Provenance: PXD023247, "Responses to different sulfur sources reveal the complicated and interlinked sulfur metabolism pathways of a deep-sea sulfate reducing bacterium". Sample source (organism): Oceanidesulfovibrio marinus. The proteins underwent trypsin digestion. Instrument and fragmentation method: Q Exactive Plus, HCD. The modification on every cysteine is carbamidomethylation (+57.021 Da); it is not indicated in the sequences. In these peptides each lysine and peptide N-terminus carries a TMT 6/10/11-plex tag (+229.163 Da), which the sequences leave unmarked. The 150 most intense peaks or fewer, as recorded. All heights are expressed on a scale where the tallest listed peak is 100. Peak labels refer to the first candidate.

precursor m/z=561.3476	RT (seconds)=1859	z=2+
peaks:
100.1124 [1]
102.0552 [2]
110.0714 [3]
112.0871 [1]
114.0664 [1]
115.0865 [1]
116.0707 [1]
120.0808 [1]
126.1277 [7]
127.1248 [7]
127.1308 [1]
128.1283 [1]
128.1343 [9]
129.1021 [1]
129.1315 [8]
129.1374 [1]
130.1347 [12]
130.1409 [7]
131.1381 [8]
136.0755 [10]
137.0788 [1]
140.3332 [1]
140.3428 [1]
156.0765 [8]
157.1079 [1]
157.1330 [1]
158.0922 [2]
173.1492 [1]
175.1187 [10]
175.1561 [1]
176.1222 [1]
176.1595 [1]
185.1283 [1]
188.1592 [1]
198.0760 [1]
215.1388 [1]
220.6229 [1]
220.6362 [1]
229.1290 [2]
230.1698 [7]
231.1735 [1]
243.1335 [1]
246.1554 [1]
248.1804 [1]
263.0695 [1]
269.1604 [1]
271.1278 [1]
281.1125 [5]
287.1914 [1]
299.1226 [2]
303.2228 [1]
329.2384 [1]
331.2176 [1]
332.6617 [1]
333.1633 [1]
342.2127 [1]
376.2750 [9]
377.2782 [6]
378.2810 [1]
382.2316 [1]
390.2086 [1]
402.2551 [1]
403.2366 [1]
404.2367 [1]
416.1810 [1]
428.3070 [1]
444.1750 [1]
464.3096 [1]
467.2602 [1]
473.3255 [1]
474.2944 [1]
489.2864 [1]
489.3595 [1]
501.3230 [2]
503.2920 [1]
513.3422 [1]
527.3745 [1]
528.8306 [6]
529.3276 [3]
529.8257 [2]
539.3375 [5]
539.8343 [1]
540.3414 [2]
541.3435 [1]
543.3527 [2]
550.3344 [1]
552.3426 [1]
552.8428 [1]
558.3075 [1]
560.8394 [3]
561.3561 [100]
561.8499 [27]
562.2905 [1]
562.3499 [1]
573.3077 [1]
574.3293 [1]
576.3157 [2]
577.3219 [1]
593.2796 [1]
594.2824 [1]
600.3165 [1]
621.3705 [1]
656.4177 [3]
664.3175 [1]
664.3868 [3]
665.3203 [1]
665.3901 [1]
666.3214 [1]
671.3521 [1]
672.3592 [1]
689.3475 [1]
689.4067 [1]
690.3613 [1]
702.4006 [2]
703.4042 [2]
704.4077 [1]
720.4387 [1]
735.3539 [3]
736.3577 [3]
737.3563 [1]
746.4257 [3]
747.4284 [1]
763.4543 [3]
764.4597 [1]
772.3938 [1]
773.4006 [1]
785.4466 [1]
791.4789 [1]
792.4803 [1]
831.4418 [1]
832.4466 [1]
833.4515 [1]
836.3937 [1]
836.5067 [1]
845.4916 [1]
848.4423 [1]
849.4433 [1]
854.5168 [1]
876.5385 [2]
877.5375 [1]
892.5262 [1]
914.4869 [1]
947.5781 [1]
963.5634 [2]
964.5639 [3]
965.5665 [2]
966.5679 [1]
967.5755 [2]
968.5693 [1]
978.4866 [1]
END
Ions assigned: 112.09 immonium R-NH3, 126.13 tag reporter, 127.12 tag reporter, 127.13 tag reporter, 128.13 tag reporter, 128.13 tag reporter, 129.13 tag reporter, 129.14 tag reporter, 130.13 tag reporter, 130.14 tag reporter, 131.14 tag reporter, 136.08 immonium Y, 137.08 immonium Y isotope, 157.11 y1-H2O, 158.09 y1-NH3, 175.12 y1, 176.12 y1 isotope, 229.13 y2-NH3, 230.17 tag ion, 231.17 tag ion isotope, 246.16 y2, 303.22 a1, 331.22 b1, 342.21 y3-NH3, 402.26 b2, 473.33 a3, 501.32 b3, 552.34 precursor-H2O++, 552.84 precursor-H2O++ isotope, 621.37 y5, 664.39 b4, 665.39 b4 isotope, 720.44 y6, 763.45 b5, 764.46 b5 isotope, 791.48 y7, 792.48 y7 isotope, 876.54 b6, 877.54 b6 isotope, 947.58 b7
Putative peptide: TAVYVLAR
Conf.: confident
Molecular formula: C49[13C]4H89N12[15N]O13
Share of listed intensity explained: 31%
Source protein: Na(+)/H(+) antiporter subunit D (DQK91_03440, A0A6P1ZK96)
Position in protein: 230-237
Protein's organism: Oceanidesulfovibrio marinus
Order not fixed by the main ion series: none